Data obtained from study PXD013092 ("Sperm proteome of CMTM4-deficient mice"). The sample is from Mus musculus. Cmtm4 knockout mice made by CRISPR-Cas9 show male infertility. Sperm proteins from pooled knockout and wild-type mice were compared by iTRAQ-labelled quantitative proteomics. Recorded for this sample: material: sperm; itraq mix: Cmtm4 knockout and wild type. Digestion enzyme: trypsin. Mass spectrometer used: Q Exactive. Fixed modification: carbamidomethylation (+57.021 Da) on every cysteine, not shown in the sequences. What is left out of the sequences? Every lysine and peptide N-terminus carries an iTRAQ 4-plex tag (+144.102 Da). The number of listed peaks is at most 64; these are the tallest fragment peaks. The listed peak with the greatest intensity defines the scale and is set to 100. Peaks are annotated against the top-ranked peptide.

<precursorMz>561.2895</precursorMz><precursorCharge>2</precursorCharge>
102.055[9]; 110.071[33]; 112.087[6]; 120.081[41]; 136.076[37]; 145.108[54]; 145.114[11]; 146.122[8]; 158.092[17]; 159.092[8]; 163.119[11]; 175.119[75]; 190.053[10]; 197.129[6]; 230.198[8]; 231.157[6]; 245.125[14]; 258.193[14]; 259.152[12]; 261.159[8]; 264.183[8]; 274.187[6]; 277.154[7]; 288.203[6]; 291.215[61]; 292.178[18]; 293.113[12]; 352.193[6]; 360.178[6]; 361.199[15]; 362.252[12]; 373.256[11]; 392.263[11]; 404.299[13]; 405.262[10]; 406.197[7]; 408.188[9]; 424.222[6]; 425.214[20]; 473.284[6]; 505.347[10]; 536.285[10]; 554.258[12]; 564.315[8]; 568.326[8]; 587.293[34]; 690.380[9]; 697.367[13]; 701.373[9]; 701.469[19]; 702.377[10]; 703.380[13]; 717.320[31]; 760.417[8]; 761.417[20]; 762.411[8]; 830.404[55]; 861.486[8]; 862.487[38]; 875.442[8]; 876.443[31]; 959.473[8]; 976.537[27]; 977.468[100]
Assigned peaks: 102.055 = immonium E; 112.087 = immonium R-NH3; 120.081 = immonium F; 136.076 = immonium Y; 145.108 = tag ion; 158.092 = y1-NH3; 175.119 = y1; 245.125 = y2-NH3; 264.183 = a1; 292.178 = b1; 405.262 = b2; 406.197 = LYE internal; 408.188 = y3-NH3; 425.214 = y3; 554.258 = y4; 568.326 = b3; 697.367 = b4; 717.320 = y5; 830.404 = y6
Peptide call: FLYEYSR
Certainty: 95%
Mods: only the fixed ones | Chemical formula: C51[13C]3H76N11[15N]O14 | Calculated mass: 1120.5675 Da | Matched intensity: 39% | Bond coverage: 5 of 6 | Order taken from the database: Y5-S6